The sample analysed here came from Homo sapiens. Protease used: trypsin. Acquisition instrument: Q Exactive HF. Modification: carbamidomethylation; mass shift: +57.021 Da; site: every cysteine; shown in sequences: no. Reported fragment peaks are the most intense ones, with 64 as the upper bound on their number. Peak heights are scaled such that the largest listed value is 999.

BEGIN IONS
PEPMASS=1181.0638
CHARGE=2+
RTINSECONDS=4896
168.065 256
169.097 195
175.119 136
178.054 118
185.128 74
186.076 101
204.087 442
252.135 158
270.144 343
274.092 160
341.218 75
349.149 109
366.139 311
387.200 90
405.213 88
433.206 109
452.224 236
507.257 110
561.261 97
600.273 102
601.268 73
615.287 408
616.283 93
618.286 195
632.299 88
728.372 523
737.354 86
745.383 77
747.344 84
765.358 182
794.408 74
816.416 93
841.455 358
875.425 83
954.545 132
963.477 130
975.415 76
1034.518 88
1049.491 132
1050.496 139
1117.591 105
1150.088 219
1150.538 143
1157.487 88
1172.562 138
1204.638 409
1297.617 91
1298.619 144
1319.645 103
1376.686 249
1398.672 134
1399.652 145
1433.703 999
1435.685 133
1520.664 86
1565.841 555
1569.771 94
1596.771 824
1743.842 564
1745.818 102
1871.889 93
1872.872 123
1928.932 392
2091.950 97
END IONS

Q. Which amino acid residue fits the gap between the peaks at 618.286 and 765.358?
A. The distance between the peaks is 147.072, which fits the residue mass of phenylalanine (F), 147.068.

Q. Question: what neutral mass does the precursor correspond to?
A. 2360.113 Da, obtained as 2 × (m/z − 1.00728).

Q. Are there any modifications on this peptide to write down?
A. No modifications to list.

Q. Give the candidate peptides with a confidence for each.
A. PATYGQFYGGDSYIILYNYR - 0.99

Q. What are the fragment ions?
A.
b2	169.097
y1	175.119
b3-H2O	252.135
b3	270.144
YGQ internal	349.149
a4	405.213
b4	433.206
y3	452.224
b6-H2O	600.273
b6-NH3	601.268
y4	615.287
b6	618.286
y5	728.372
b7-H2O	747.344
b7	765.358
y6	841.455
y7	954.545
y8	1117.591
b11	1157.487
y9	1204.638
y10	1319.645
y11	1376.686
y12	1433.703
b14	1520.664
y13	1596.771
y14	1743.842
y15	1871.889
y16	1928.932

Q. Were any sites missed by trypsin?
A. Zero.